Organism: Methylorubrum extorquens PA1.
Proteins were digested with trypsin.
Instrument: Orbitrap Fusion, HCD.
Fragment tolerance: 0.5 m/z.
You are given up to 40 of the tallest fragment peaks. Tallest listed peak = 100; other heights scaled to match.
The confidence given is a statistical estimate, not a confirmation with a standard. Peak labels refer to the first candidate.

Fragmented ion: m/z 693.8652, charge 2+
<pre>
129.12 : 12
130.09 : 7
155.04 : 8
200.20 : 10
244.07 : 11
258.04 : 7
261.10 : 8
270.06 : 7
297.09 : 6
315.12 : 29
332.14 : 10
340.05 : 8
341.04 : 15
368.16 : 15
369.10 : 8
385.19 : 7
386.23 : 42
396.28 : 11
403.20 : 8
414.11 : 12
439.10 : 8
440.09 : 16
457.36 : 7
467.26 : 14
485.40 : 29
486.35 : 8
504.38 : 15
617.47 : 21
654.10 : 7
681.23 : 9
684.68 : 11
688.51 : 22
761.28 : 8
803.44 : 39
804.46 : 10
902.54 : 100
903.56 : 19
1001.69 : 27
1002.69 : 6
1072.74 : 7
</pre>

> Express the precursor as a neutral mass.
1385.716 Da, calculated as (m/z − 1.00728) × 2.

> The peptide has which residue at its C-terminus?
Lysine, K.

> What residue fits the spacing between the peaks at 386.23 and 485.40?
Gap of 99.17 observed, consistent with residue mass 99.07 for valine (V).

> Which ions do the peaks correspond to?
261.10 -> y3 +GGK; 332.14 -> y4 +A; 403.20 -> y5 +A; 504.38 -> y6 +T; 617.47 -> y7 +I; 688.51 -> y8 +A; 803.44 -> y9 +D; 902.54 -> y10 +V; 1001.69 -> y11 +V; 1072.74 -> y12 +A; 129.12 -> b2 +AG; 200.20 -> b3 +A; 315.12 -> b4 +D; 386.23 -> b5 +A; 485.40 -> b6 +V; 385.19 -> y5-H2O; 297.09 -> b4-H2O; 368.16 -> b5-H2O; 467.26 -> b6-H2O; 681.23 -> b8-H2O; 457.36 -> a6; 684.68 -> precursor-H2O(2+); 804.46 -> y9 isotope; 903.56 -> y10 isotope; 1002.69 -> y11 isotope

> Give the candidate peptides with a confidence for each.
AGADAVVDAITAAGGK
Match probability: 0.99

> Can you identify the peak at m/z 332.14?
m/z 332.14: y4, the last 4 residues (AGGK), charge 1+.

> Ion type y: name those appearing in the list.
y3, y4, y5, y6, y7, y8, y9, y10, y11 and y12.